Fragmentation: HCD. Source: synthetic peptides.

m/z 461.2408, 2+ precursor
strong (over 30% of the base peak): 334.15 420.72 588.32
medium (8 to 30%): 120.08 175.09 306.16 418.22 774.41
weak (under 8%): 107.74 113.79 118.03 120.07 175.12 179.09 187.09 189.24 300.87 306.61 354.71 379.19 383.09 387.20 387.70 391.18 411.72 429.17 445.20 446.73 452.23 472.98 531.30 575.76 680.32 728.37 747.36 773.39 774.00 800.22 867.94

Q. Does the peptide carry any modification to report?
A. No, nothing to report.

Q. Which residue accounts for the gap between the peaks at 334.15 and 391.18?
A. Delta = 57.03; match: glycine (G) (residue mass 57.02).

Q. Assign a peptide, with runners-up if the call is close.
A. FWGLGWR
Match probability: 95%

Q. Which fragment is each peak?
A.
120.08  immonium F
175.12  y1
306.16  a2
334.15  b2
379.19  y6-NH3^2
387.70  y6^2
391.18  b3
418.22  y3
452.23  precursor-H2O^2
531.30  y4
588.32  y5
747.36  b6
774.41  y6